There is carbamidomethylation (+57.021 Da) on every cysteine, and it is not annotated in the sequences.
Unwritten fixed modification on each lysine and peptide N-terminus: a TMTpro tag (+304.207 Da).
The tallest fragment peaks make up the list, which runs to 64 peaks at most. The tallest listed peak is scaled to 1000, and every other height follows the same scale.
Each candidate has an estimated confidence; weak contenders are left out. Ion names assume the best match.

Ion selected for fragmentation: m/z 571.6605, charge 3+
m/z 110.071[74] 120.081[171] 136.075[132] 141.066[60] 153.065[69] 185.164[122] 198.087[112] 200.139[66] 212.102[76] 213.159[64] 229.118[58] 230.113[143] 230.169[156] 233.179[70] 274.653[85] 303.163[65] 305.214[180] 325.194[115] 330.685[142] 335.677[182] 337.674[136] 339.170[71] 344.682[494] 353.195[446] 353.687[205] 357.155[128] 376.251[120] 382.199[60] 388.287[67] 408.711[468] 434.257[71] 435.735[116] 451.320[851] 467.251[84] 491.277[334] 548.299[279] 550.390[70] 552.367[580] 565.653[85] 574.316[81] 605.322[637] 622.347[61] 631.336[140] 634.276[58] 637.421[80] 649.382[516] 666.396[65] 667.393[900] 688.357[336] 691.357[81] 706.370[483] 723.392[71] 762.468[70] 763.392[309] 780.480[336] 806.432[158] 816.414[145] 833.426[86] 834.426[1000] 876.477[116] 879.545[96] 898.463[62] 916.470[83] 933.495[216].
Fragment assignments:
b6	834.426
y3	667.393
y1	451.320
b4	605.322
y2	552.367
y3-H2O	649.382
b5	706.370
y4	780.480
b5-H2O	688.357
b2	491.277
b3	548.299
b7	933.495
cleaved tag	305.214
a6	806.432
b6-H2O	816.414
int. TQ	230.113
int. VI-CO	185.164
b1	376.251
y3-H2O^2	325.194
y5	879.545
parent-H2O^3	565.653
b7-NH3	916.470
int. TQ-H2O	212.102
y4-H2O	762.468
int. VI	213.159
int. ID	229.118
Putative peptide: ADGGTQVIDTK
Reliability: 0.99
Not ruled out: none
Error: -0.3 ppm
Share of listed intensity explained: 61%
From protein: Dihydrolipoyl dehydrogenase, mitochondrial (DLD, P09622)
Residues the ladder does not order: none

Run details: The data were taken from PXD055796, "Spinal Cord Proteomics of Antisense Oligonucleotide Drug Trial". Species: Homo sapiens. The sample: run type: fraction series; material: spinal cord tissue; extract: high-pH reversed-phase peptide fraction; fraction: 62. Enzymatic digestion was performed using trypsin. Fragmentation: HCD; instrument: Orbitrap Astral.